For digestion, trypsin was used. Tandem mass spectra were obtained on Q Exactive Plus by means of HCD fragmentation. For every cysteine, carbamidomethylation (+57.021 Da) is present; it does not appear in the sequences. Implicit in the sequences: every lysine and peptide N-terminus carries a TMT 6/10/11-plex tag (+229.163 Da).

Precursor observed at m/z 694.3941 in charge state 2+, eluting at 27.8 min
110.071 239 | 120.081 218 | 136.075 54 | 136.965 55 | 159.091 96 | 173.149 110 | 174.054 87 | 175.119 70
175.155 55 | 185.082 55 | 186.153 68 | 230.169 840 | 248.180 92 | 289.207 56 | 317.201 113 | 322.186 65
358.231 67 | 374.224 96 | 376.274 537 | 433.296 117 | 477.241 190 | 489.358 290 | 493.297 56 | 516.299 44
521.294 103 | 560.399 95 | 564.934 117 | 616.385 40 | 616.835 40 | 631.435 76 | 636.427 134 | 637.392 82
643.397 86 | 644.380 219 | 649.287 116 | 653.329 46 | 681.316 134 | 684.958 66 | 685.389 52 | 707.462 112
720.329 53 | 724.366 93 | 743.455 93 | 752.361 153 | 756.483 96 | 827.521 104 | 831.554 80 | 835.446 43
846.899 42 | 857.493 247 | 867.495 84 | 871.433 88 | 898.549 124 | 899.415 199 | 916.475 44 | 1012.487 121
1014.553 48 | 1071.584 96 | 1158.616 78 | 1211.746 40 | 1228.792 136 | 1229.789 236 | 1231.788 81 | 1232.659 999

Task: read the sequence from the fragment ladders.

A neutral mass of 1386.774 Da follows from the precursor at m/z 694.3941 with charge 2+.

y ladder, starting at 19.018 for water plus a proton, read from the C-terminus:
y1 376.274: +357.256 = K(+229.16)
y2 489.358: +113.084 = L/I
y3 636.427: +147.069 = F
y4 707.462: +71.035 = A
y5 867.495: +160.033 = C(+57.02)
y6 1014.553: +147.058 = F
y7 1071.584: +57.031 = G
Going from the last y ion to the whole peptide (MH+): 316.20 = S with the terminal +229.16

The b ladder begins at 1.007 (a proton) and is read from the N-terminus:
b1 317.201: +316.194 = S with the terminal +229.16
b2 374.224: +57.023 = G
b3 521.294: +147.070 = F
b4 681.316: +160.022 = C(+57.02)
b5 752.361: +71.045 = A
b6 899.415: +147.054 = F
Last b -> MH+ - H2O (whole peptide): 470.36 = perhaps K(+229.16) + L/I (order unknown)

Peptide match SGFCAFLK; calc. mass 1386.774 Da. The mass differences alone cannot distinguish L from I.

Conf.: almost certain, 99%
Identified fragments: 120.081 imm(F), 230.169 cleaved tag, 289.207 a1, 317.201 b1, 374.224 b2, 376.274 y1, 489.358 y2, 493.297 a3, 521.294 b3, 636.427 y3, 653.329 a4, 681.316 b4, 685.389 parent-H2O(2+), 707.462 y4, 724.366 a5, 752.361 b5, 867.495 y5, 871.433 a6, 899.415 b6, 1014.553 y6, 1071.584 y7